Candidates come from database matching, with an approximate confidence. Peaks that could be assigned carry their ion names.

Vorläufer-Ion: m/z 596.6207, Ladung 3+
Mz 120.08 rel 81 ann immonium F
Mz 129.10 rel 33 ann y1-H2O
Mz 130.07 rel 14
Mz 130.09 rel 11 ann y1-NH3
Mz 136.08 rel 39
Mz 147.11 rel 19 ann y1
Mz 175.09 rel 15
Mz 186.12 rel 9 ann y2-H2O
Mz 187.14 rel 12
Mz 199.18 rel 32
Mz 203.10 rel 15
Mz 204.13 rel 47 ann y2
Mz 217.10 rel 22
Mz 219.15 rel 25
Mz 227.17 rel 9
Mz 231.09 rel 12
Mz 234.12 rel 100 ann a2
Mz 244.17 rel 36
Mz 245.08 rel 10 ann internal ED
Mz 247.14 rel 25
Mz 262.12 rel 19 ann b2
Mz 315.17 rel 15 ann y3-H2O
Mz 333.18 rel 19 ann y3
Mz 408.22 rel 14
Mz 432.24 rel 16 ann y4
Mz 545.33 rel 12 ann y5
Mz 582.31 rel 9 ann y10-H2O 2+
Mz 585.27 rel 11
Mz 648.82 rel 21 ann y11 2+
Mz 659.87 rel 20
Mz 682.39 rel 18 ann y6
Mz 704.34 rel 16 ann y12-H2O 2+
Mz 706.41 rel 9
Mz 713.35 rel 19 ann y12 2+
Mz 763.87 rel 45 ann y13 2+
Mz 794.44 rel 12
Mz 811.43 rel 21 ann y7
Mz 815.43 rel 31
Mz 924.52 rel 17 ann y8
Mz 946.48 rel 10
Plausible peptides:
1. NFTEDEQLEHLVEGK [99%]
Modifications: none
Molecular formula: C77H118N20O29
Error: +1.6 ppm
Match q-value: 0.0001
Observed mass: 1786.840 Da

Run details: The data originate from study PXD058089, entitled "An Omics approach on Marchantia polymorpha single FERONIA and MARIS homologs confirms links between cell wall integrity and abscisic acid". The sample comes from Marchantia polymorpha. Recorded for this sample: run type: fraction series; material: thallus with rhizoids; pooled conditions: Tak-1, Tak-2, Mpfer-1, Mpmri-1; extract: strong cation exchange fractionation; fraction: SCX fraction 7. The proteins were cleaved with trypsin. These are HCD spectra acquired on Q Exactive Plus.